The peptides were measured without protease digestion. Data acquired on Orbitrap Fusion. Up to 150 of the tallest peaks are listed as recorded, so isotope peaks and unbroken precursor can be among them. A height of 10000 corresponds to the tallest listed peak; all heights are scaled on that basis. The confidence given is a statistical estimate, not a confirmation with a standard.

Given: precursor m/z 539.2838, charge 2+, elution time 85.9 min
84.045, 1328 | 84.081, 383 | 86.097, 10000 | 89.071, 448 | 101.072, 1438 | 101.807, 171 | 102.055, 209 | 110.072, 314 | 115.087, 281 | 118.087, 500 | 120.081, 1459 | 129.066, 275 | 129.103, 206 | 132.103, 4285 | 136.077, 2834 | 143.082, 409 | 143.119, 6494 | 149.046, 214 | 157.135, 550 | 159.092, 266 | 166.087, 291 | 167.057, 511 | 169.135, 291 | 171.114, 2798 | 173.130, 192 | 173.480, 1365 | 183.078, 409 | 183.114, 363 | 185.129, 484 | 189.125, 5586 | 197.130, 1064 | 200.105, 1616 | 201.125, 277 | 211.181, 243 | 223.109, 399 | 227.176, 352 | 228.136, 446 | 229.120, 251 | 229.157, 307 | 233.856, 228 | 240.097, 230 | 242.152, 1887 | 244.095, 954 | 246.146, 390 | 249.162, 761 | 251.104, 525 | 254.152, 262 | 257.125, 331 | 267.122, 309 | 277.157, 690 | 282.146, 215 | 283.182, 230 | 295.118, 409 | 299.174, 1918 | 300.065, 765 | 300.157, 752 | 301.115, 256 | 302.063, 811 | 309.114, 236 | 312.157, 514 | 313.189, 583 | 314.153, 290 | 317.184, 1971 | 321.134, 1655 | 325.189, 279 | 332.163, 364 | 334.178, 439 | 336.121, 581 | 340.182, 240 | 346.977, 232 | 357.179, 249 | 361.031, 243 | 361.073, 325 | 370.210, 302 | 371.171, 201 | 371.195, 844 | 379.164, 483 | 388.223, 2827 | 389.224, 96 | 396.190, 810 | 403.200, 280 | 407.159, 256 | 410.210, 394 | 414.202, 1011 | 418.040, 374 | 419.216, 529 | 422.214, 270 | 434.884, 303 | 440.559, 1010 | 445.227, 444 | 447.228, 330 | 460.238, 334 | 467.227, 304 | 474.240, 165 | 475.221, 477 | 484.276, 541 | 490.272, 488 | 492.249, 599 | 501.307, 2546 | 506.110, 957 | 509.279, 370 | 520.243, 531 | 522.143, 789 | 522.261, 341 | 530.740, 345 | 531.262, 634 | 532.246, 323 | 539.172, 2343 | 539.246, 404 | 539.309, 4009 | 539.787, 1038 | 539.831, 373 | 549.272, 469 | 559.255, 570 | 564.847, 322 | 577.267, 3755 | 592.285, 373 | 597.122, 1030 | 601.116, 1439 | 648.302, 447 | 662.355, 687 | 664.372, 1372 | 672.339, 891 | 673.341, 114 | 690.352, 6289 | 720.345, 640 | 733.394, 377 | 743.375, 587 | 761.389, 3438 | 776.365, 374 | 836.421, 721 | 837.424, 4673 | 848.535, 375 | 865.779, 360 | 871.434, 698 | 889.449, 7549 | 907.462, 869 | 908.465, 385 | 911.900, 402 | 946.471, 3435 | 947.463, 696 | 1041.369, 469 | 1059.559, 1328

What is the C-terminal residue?
It is leucine or isoleucine (L/I).

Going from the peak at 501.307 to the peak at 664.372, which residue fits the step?
The distance between the peaks is 163.065, which fits the residue mass of tyrosine (Y), 163.063.

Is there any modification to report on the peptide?
The answer is no.

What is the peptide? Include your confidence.
GLAGDYLAQGL
Confidence: firm, 99%

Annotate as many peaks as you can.
imm Q-NH3: 84.045
imm L/I: 86.097
imm Q: 101.072
AG internal: 129.066
y1: 132.103
imm Y: 136.077
a2: 143.119
LA-CO internal: 157.135
b2: 171.114
LA internal: 185.129
y2: 189.125
AQ internal: 200.105
b3: 242.152
AGD internal: 244.095
YL-CO internal: 249.162
AQG internal: 257.125
YL internal: 277.157
b4: 299.174
y3-NH3: 300.157
LAQ internal: 313.189
y3: 317.184
GDY internal: 336.121
LAGD internal: 357.179
y4-H2O: 370.210
y4-NH3: 371.195
y4: 388.223
y4 M+1: 389.224
b5-H2O: 396.190
AGDY internal: 407.159
b5: 414.202
y5-NH3: 484.276
y5: 501.307
a6: 549.272
b6-H2O: 559.255
b6: 577.267
a7: 662.355
y6: 664.372
b7-H2O: 672.339
b7-H2O M+1: 673.341
b7: 690.352
a8: 733.394
b8-H2O: 743.375
b8: 761.389
y8: 836.421
b9-H2O: 871.434
b9: 889.449
y9: 907.462
y9 M+1: 908.465
b10: 946.471

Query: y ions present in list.
y1, y2, y3, y4, y5, y6, y8 and y9.

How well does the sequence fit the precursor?
Compared with the calculated m/z (539.2824), the error amounts to +2.6 ppm.